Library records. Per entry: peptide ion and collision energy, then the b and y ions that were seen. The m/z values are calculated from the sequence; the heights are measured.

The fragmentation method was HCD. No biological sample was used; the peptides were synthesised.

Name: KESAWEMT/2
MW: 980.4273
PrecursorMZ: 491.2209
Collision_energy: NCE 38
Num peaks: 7
120.0655 100 y1
251.1060 20 y2
258.1448 11 b2
416.2140 16 b4
602.2933 17 b5
731.3359 22 b6
862.3763 4 b7

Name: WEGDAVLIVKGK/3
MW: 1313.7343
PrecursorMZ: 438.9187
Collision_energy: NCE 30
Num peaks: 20
147.1128 18 y1
204.1343 34 y2
216.1525 3 y4(2+)
272.6945 15 y5(2+)
316.1292 11 b2
329.2365 19 y6(2+)
332.2292 56 y3
378.7707 6 y7(2+)
414.2893 3 y8(2+)
431.2976 92 y4
488.1776 7 b4
500.3135 11 y10(2+)
544.3817 100 y5
559.2147 14 b5
564.8348 4 y11(2+)
657.4658 95 y6
658.2831 11 b6
756.5342 13 y7
771.3672 2 b7
827.5713 3 y8

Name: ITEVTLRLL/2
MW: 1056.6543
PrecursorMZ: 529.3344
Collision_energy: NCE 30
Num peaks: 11
132.1019 22 y1
215.1390 39 b2
344.1816 9 b3
401.2871 15 y3
407.2451 5 b7(2+)
463.7871 10 b8(2+)
514.3712 14 y4
615.4188 63 y5
714.4872 46 y6
843.5298 100 y7
944.5775 47 y8

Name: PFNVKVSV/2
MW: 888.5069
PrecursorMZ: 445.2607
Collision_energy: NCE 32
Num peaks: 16
118.0863 35 y1
205.1183 86 y2
245.1284 60 b2
293.6710 8 b5(2+)
304.1867 5 y3
343.2052 18 b6(2+)
359.1714 100 b3
386.7213 12 b7(2+)
432.2816 58 y4
458.2398 49 b4
531.3501 22 y5
586.3348 17 b5
645.3930 55 y6
685.4032 16 b6
772.4352 5 b7
792.4614 43 y7

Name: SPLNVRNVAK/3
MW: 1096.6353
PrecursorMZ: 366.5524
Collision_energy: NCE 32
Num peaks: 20
147.1128 52 y1
185.0921 18 b2
218.1499 27 y2
294.1848 1 y5(2+)
298.1761 2 b3
317.2183 3 y3
334.1979 2 b6(2+)
343.7190 6 y6(2+)
391.2194 5 b7(2+)
400.7405 50 y7(2+)
412.2191 1 b4
431.2613 4 y4
457.2825 100 y8(2+)
505.8089 18 y9(2+)
587.3624 9 y5
667.3886 2 b6
686.4308 11 y6
781.4315 3 b7
800.4737 30 y7
913.5578 11 y8

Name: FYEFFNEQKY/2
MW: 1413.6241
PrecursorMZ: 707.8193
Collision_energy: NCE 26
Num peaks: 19
182.0812 10 y1
310.1761 32 y2
311.1390 100 b2
438.2347 13 y3
440.1816 56 b3
488.2322 1 y7(2+)
552.7535 3 y8(2+)
567.2773 8 y4
587.2500 13 b4
617.2824 1 b9(2+)
634.2852 6 y9(2+)
681.3203 22 y5
734.3184 4 b5
828.3887 29 y6
848.3614 2 b6
975.4570 45 y7
977.4039 3 b7
1104.4996 70 y8
1267.5630 10 y9

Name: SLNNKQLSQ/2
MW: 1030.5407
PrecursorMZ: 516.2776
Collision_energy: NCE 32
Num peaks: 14
147.0764 100 y1
201.1234 44 b2
234.1084 94 y2
315.1663 8 b3
347.1925 5 y3
429.2092 13 b4
475.2511 10 y4
557.3042 10 b5
603.3461 28 y5
685.3628 54 b6
717.3890 22 y6
798.4468 27 b7
831.4319 69 y7
885.4789 14 b8

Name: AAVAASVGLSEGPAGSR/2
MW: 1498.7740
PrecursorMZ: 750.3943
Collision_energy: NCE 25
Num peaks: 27
143.0815 2 b2
175.1190 2 y1
242.1499 19 b3
262.1510 2 y2
313.1870 20 b4
319.1725 6 y3
384.2242 16 b5
471.2562 11 b6
487.2623 13 y5
515.2698 1 y11(2+)
544.2838 30 y6
570.3246 6 b7
594.3044 2 y13(2+)
627.3461 7 b8
629.8229 4 y14(2+)
673.3264 16 y7
679.3572 2 y15(2+)
740.4301 8 b9
760.3584 42 y8
827.4622 2 b10
873.4424 19 y9
930.4639 100 y10
1013.5262 2 b12
1029.5323 22 y11
1116.5643 37 y12
1187.6014 20 y13
1258.6385 10 y14

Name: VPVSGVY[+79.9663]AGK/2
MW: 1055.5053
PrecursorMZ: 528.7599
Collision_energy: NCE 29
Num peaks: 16
147.1128 1 y1
197.1284 27 b2
204.1343 1 y2
275.1714 2 y3
296.1969 5 b3
383.2289 2 b4
430.6993 2 y8(2+)
440.2504 2 b5
479.2257 100 y9(2+)
518.2010 5 y4
539.3188 1 b6
617.2695 2 y5
674.2909 13 y6
761.3229 58 y7
860.3914 28 y8
957.4442 10 y9

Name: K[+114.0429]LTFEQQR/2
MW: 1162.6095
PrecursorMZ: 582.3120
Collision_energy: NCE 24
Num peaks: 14
175.1190 7 y1
303.1775 3 y2
354.1772 4 y5(2+)
356.2292 33 b2
431.2361 8 y3
457.2769 16 b3
560.2787 15 y4
604.3453 6 b4
707.3471 29 y5
733.3879 4 b5
808.3948 100 y6
861.4465 4 b6
921.4789 12 y7
989.5051 5 b7

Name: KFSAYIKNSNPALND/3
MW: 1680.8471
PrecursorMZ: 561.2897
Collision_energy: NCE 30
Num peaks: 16
134.0448 27 y1
248.0877 60 y2
276.1707 5 b2
361.1718 9 y3
363.2027 3 b3
434.2398 7 b4
520.2822 4 b9(2+)
529.2617 11 y5
577.3036 100 b10(2+)
597.3031 18 b5
625.8300 7 b11(2+)
661.3486 60 b12(2+)
710.3872 34 b6
717.8906 19 b13(2+)
774.9121 7 b14(2+)
1153.6000 4 b10

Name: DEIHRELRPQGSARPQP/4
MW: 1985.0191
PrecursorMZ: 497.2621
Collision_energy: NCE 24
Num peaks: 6
245.0768 2 b2
497.2551 100 b13(3+)
497.9428 2 y13(3+)
543.6291 5 y14(3+)
581.3238 10 y15(3+)
624.3259 4 b16(3+)